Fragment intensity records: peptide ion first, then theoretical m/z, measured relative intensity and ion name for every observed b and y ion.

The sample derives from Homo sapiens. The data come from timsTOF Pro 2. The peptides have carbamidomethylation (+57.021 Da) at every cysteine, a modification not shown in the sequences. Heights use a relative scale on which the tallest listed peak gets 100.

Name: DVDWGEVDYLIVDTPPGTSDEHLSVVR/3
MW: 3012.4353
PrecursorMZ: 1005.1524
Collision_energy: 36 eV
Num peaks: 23
330.130 58 b3
516.209 69 b4
521.270 53 y9++
573.230 37 b5
573.372 45 y5
697.357 64 y13++
702.273 74 b6
801.341 38 b7
805.394 100 y15++
839.473 23 y7
854.929 37 y16++
911.471 66 y17++
968.013 17 y18++
1049.544 82 y19++
1079.432 18 b9
1107.058 53 y20++
1156.592 39 y21++
1192.516 54 b10
1249.624 48 y23++
1305.600 17 b11
1342.664 76 y24++
1400.177 26 y25++
1404.668 17 b12

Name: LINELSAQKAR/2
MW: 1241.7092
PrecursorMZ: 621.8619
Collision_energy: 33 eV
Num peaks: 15
227.175 63 b2
341.218 55 b3
470.261 100 b4
502.310 40 y4
573.347 32 y5
583.345 19 b5
660.379 36 y6
670.377 28 b6
741.414 20 b7
773.463 16 y7
869.473 8 b8
902.505 57 y8
997.568 16 b9
1016.548 10 y9
1129.632 16 y10

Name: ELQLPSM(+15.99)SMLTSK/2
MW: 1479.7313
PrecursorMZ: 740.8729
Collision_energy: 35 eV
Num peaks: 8
335.193 13 y3
371.193 68 b3
448.277 62 y4
484.277 63 b4
813.384 63 y7
900.417 27 y8
997.469 100 y9
1110.553 65 y10

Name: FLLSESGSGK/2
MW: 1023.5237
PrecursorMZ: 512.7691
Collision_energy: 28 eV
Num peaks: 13
261.160 9 b2
291.166 2 y3
348.188 3 y4
374.244 2 b3
435.220 6 y5
564.262 5 y6
590.318 1 b5
651.294 41 y7
677.350 1 b6
734.372 1 b7
764.378 100 y8
877.463 8 y9
878.425 1 b9

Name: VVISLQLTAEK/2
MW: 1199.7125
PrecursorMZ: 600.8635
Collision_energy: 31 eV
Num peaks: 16
199.144 5 b2
312.228 8 b3
347.193 15 y3
399.260 14 b4
448.240 26 y4
512.344 8 b5
561.324 21 y5
640.403 15 b6
689.383 30 y6
753.487 12 b7
802.467 26 y7
854.535 10 b8
889.499 100 y8
925.572 14 b9
1002.583 41 y9
1101.651 14 y10

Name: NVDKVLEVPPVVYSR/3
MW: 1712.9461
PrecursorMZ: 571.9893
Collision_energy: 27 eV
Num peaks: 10
399.721 74 b7++
409.232 100 y7++
524.283 27 y4
556.309 58 b5
623.351 33 y5
720.404 48 y6
798.436 58 b7
800.459 39 y14++
817.457 44 y7
897.504 50 b8

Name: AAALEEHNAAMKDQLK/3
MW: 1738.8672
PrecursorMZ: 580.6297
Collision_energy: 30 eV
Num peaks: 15
388.255 18 y3
578.301 42 y10++
631.377 8 y5
642.822 44 y11++
676.817 46 b13++
707.343 80 y12++
762.418 53 y6
763.885 100 y13++
799.404 50 y14++
833.455 39 y7
834.922 29 y15++
836.390 35 b8
904.492 41 y8
907.427 56 b9
1018.535 32 y9

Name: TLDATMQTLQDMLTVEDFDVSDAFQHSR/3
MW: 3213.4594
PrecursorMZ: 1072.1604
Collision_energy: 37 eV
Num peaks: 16
330.166 43 b3
399.210 24 y3
401.203 35 b4
502.251 69 b5
633.291 46 b6
761.350 46 b7
776.837 86 y13++
862.398 52 b8
975.482 85 b9
998.957 68 y17++
1103.540 62 b10
1120.500 100 y19++
1177.042 73 y20++
1227.566 75 y21++
1291.595 66 y22++
1357.115 29 y23++

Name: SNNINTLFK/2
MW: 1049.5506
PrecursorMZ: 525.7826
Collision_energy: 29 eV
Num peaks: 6
294.181 100 y2
316.125 26 b3
407.265 55 y3
622.356 78 y5
735.440 29 y6
849.483 50 y7

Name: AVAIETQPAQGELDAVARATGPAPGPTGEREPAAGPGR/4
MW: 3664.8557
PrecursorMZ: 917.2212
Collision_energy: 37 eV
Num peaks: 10
242.150 67 b3
355.234 48 b4
484.277 100 b5
585.324 27 b6
713.383 57 b7
724.866 32 y15++
808.911 50 y17++
837.421 44 y18++
1009.531 18 b10
1197.597 49 y12